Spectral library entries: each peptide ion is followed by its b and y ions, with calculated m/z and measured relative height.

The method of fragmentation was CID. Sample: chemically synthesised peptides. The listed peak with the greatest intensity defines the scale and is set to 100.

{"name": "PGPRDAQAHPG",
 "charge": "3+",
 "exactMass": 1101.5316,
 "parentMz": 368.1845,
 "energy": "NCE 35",
 "msms": [[155.081, 5, "b2+"], [155.579, 2, "y3++"], [173.092, 54, "y2+"], [262.135, 31, "b5++"], [290.646, 3, "y6++"], [297.653, 9, "b6++"], [348.159, 6, "y7++"], [361.683, 35, "b7++"], [381.188, 3, "y4+"], [397.201, 7, "b8++"], [426.210, 4, "y8++"], [465.731, 100, "b9++"], [474.736, 47, "y9++"], [503.247, 57, "y10++"], [509.247, 3, "y5+"], [523.262, 1, "b5+"], [580.284, 11, "y6+"], [594.299, 1, "b6+"], [722.358, 2, "b7+"], [793.395, 10, "b8+"]]}

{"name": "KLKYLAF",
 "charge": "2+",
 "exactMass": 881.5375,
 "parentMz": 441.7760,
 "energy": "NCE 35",
 "msms": [[166.086, 99, "y1+"], [237.123, 36, "y2+"], [242.186, 12, "b2+"], [323.718, 3, "b5++"], [350.207, 9, "y3+"], [359.237, 64, "b6++"], [370.281, 14, "b3+"], [377.729, 3, "y6++"], [513.271, 8, "y4+"], [533.345, 7, "b4+"], [641.366, 41, "y5+"], [646.429, 34, "b5+"], [717.466, 100, "b6+"], [754.450, 84, "y6+"]]}

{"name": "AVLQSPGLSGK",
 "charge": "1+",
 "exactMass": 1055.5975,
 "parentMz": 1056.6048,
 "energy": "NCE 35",
 "msms": [[404.250, 3, "y4+"], [412.255, 3, "b4+"], [461.272, 5, "y5+"], [499.287, 4, "b5+"], [558.325, 100, "y6+"], [596.340, 1, "b6+"], [645.357, 45, "y7+"], [653.362, 2, "b7+"], [766.446, 11, "b8+"], [773.415, 7, "y8+"], [853.478, 9, "b9+"], [886.499, 28, "y9+"], [910.499, 3, "b10+"], [985.568, 1, "y10+"]]}

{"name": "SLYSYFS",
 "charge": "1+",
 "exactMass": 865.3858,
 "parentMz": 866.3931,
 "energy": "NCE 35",
 "msms": [[253.118, 2, "y2+"], [364.187, 5, "b3+"], [416.182, 2, "y3+"], [451.219, 6, "b4+"], [503.214, 6, "y4+"], [614.282, 37, "b5+"], [666.277, 17, "y5+"], [761.350, 100, "b6+"]]}

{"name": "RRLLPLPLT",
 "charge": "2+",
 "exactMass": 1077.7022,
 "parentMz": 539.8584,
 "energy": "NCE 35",
 "msms": [[233.150, 3, "y2+"], [270.192, 2, "b4++"], [313.210, 8, "b2+"], [318.719, 10, "b5++"], [330.202, 38, "y3+"], [375.261, 36, "b6++"], [423.787, 52, "b7++"], [426.294, 4, "b3+"], [443.286, 3, "y4+"], [480.329, 100, "b8++"], [636.430, 2, "b5+"], [653.423, 7, "y6+"], [749.514, 37, "b6+"], [846.567, 1, "b7+"], [922.608, 2, "y8+"], [959.651, 3, "b8+"]]}

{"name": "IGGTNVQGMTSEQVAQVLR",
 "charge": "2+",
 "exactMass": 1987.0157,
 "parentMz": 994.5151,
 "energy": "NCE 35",
 "msms": [[288.203, 4, "y2+"], [387.271, 12, "y3+"], [443.225, 2, "b5+"], [515.330, 18, "y4+"], [542.293, 10, "b6+"], [586.367, 47, "y5+"], [670.352, 9, "b7+"], [685.436, 20, "y6+"], [723.872, 2, "y13++"], [727.373, 4, "b8+"], [773.406, 2, "y14++"], [813.494, 29, "y7+"], [830.428, 5, "y15++"], [858.414, 8, "b9+"], [880.952, 4, "y16++"], [909.462, 9, "y17++"], [937.973, 6, "y18++"], [942.537, 29, "y8+"], [959.461, 6, "b10+"], [1029.569, 48, "y9+"], [1046.494, 2, "b11+"], [1130.616, 70, "y10+"], [1175.536, 4, "b12+"], [1261.657, 19, "y11+"], [1303.595, 5, "b13+"], [1318.678, 100, "y12+"], [1402.663, 15, "b14+"], [1446.737, 66, "y13+"], [1473.700, 8, "b15+"], [1545.805, 12, "y14+"], [1601.759, 7, "b16+"], [1659.848, 3, "y15+"], [1700.827, 6, "b17+"], [1813.911, 6, "b18+"]]}

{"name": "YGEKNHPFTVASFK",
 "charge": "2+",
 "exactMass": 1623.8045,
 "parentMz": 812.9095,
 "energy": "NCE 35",
 "msms": [[294.181, 4, "y2+"], [350.135, 5, "b3+"], [381.213, 9, "y3+"], [452.250, 14, "y4+"], [478.230, 4, "b4+"], [487.230, 2, "b8++"], [517.277, 1, "y9++"], [537.754, 1, "b9++"], [551.319, 8, "y5+"], [574.298, 16, "y10++"], [587.288, 2, "b10++"], [592.273, 15, "b5+"], [622.807, 4, "b11++"], [638.346, 18, "y11++"], [652.366, 11, "y6+"], [666.323, 5, "b12++"], [702.867, 7, "y12++"], [729.331, 56, "b6+"], [731.378, 15, "y13++"], [739.857, 22, "b13++"], [799.435, 6, "y7+"], [826.384, 1, "b7+"], [896.488, 100, "y8+"], [973.453, 8, "b8+"], [1033.547, 36, "y9+"], [1074.500, 4, "b9+"], [1147.589, 35, "y10+"], [1173.569, 16, "b10+"], [1244.606, 15, "b11+"], [1275.684, 2, "y11+"], [1331.638, 8, "b12+"], [1461.749, 1, "y13+"], [1478.706, 4, "b13+"]]}

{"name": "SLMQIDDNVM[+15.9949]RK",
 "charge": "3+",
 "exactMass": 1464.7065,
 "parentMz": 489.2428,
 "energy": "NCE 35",
 "msms": [[201.123, 6, "b2+"], [275.163, 2, "y4++"], [332.164, 2, "b3+"], [389.697, 2, "y6++"], [447.211, 3, "y7++"], [460.222, 3, "b4+"], [503.753, 5, "y8++"], [567.782, 11, "y9++"], [633.302, 100, "y10++"], [660.308, 2, "b11++"], [689.844, 1, "y11++"]]}

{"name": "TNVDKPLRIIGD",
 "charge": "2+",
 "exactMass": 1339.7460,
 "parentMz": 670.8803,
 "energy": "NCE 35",
 "msms": [[216.098, 20, "b2+"], [304.150, 1, "y3+"], [315.166, 8, "b3+"], [343.713, 3, "y6++"], [417.234, 1, "y4+"], [430.193, 16, "b4+"], [456.287, 10, "y8++"], [462.767, 8, "b8++"], [513.801, 4, "y9++"], [519.309, 11, "b9++"], [558.288, 5, "b5+"], [563.335, 13, "y10++"], [573.336, 7, "y5+"], [575.851, 25, "b10++"], [604.362, 6, "b11++"], [620.356, 7, "y11++"], [655.341, 1, "b6+"], [686.420, 3, "y6+"], [768.425, 2, "b7+"], [783.472, 100, "y7+"], [911.567, 30, "y8+"], [924.526, 4, "b8+"], [1026.594, 18, "y9+"], [1037.610, 3, "b9+"], [1125.663, 5, "y10+"]]}

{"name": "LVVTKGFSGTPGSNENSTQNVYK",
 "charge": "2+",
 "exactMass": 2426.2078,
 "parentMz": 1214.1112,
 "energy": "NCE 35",
 "msms": [[409.245, 3, "y3+"], [413.276, 6, "b4+"], [523.287, 9, "y4+"], [541.371, 4, "b5+"], [598.392, 7, "b6+"], [651.346, 9, "y5+"], [673.359, 1, "b14++"], [719.334, 3, "y13++"], [745.461, 13, "b7+"], [752.394, 7, "y6+"], [769.858, 1, "y14++"], [832.493, 9, "b8+"], [839.426, 9, "y7+"], [841.884, 6, "y16++"], [888.942, 3, "b18++"], [889.514, 6, "b9+"], [915.419, 3, "y17++"], [943.929, 6, "y18++"], [952.971, 1, "b19++"], [953.469, 17, "y8+"], [990.562, 33, "b10+"], [1009.993, 3, "b20++"], [1059.527, 46, "b21++"], [1082.511, 7, "y9+"], [1087.615, 4, "b11+"], [1141.058, 6, "b22++"], [1144.636, 1, "b12+"], [1157.569, 4, "y22++"], [1196.554, 49, "y10+"], [1231.668, 1, "b13+"], [1283.586, 4, "y11+"], [1340.608, 6, "y12+"], [1345.711, 6, "b14+"], [1437.661, 100, "y13+"], [1474.754, 4, "b15+"], [1538.708, 9, "y14+"], [1588.797, 6, "b16+"], [1595.730, 16, "y15+"], [1682.762, 16, "y16+"], [1829.830, 6, "y17+"], [1886.852, 14, "y18+"], [1904.935, 1, "b19+"]]}